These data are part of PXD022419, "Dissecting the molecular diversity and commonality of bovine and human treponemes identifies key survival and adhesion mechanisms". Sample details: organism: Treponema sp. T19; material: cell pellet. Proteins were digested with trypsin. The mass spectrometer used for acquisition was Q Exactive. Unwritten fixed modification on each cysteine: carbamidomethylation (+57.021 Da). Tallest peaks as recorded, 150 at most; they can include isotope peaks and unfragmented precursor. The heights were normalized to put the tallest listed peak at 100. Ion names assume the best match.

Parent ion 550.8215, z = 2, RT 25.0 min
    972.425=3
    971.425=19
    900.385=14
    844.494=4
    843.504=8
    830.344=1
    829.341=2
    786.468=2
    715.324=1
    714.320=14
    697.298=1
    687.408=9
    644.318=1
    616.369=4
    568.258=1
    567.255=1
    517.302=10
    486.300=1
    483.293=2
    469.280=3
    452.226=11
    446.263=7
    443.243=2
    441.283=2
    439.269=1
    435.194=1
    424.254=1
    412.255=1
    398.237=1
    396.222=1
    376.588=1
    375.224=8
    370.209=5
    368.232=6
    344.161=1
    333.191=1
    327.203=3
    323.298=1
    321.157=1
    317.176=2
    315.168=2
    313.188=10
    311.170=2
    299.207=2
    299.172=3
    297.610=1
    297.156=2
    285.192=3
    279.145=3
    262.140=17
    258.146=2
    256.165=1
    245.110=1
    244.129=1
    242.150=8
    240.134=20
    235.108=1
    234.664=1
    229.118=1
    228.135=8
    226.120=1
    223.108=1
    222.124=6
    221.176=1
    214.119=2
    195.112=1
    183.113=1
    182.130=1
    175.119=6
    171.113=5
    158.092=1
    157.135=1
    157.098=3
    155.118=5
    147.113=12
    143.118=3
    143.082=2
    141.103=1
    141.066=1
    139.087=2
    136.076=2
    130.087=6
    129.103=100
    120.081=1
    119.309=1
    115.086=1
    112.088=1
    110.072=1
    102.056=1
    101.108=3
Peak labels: 147.11 y1, 262.14 y2, 375.22 y3, 446.26 y4, 517.30 y5, 616.37 y6, 687.41 y7, 786.47 y8, 843.50 y9, 486.30 y10++, 258.15 b2, 315.17 b3, 129.10 y1-H2O, 130.09 y1-NH3, 244.13 y2-H2O, 245.11 y2-NH3, 240.13 b2-H2O, 297.16 b3-H2O, 396.22 b4-H2O, 102.06 a1, 228.14 GVA internal, 242.15 AVA internal, 256.17 AAI internal, 285.19 KGV internal, 313.19 AVAA internal, 327.20 GVAV internal, 101.11 immonium K
Sequences that fit:
#1 EKGVAVAAIDK 99%
Modified residues: none; Chemical formula: C48H85N13O16; Theoretical neutral mass: 1099.6237 Da; Matched intensity: 60%; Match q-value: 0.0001; Protein: Pyruvate:ferredoxin (Flavodoxin) oxidoreductase (HMPREF9195_00206, A0AA87NRN2); Residues: 913-923
Another precursor seems to contribute: KAADFDNYR [z=2] - 175.12 y1, 452.23 y3, 567.26 y4, 714.32 y5, 900.39 y7, 971.43 y8